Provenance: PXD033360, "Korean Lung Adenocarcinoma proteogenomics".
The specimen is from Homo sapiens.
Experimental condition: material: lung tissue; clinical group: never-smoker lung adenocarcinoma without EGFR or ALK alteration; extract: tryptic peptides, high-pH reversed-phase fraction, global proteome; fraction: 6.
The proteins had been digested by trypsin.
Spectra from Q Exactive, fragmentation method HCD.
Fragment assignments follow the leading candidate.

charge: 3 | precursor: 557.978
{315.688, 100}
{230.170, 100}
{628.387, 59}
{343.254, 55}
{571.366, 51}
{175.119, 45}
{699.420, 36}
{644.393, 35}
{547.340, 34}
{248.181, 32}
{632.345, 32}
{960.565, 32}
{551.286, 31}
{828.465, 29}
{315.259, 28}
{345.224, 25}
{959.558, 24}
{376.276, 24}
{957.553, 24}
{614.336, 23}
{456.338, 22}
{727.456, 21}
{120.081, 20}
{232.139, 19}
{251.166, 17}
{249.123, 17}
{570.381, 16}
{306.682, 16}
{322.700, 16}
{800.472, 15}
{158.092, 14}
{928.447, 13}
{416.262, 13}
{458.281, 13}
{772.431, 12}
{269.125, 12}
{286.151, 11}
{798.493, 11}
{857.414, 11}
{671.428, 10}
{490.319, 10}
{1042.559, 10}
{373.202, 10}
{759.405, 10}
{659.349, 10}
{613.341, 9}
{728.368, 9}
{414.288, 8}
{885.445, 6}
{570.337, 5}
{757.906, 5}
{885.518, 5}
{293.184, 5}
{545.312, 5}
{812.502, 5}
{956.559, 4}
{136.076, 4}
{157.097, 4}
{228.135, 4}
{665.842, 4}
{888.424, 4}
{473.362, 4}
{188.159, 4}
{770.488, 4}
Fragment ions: {"175.119": "y1 +R", "232.139": "y2 +G", "345.224": "y3 +L", "251.166": "y4++ +R", "315.688": "y5++ +E", "373.202": "y6++ +D", "551.286": "y10++", "343.254": "b1 +[TMT6plex]-L", "456.338": "b2 +L", "571.366": "b3 +D", "628.387": "b4 +G", "727.456": "b5 +V", "798.493": "b6 +A", "1042.559": "b8 +ED", "158.092": "y1-NH3", "613.341": "y5-NH3", "306.682": "y5-H2O++", "728.368": "y6-NH3", "857.414": "y7-NH3", "928.447": "y8-NH3", "315.259": "a1", "157.097": "internal-GV", "228.135": "internal-GVA", "286.151": "internal-ER", "230.170": "tag ion"}
Shortlist:
1) [TMT6plex]-LLDGVAEDERLGR, very strong
Modifications: a TMT 6/10/11-plex tag on the N-terminus; Chemical formula: C68[13C]4H123N20[15N]O24; Bond coverage: 12 of 12; Source protein: Polycystin-2 (PKD2, Q13563); Taxon: Homo sapiens; Precursor neutral mass: 1670.912 Da